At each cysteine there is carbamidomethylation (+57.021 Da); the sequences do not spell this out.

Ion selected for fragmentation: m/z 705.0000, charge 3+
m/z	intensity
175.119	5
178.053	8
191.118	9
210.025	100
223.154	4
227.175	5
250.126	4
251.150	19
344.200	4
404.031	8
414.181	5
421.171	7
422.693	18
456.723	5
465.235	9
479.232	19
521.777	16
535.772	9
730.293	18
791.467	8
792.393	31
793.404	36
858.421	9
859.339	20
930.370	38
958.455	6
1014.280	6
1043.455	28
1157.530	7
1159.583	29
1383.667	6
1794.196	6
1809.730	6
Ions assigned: 175.119 = y1; 191.118 = a2; 414.181 = b7-NH3²⁺; 421.171 = y6-H2O²⁺; 422.693 = b7²⁺; 479.232 = b8²⁺; 535.772 = b9²⁺; 730.293 = y5; 859.339 = y6; 930.370 = y7; 1043.455 = y8; 1383.667 = y11
Ranking:
  AFDKHMNILLAECEEHR (confidence 99%)
Intensity explained: 36%
Bond coverage: 8 of 16
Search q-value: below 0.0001
From protein: Probable small nuclear ribonucleoprotein-associated protein B (snr-2, P91918)
Position in protein: 33-49
Taxon: Caenorhabditis elegans
Neutral mass: 2111.978 Da
Residues whose order the peaks leave open: A1-M6, C13-H16

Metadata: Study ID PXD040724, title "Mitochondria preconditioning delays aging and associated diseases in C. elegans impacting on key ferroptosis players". The sample originates from Caenorhabditis elegans. Sample conditions: material: whole worms; extract: tryptic digest of worm lysate. Peptides were produced with trypsin as the protease. Analysis was carried out on Q Exactive.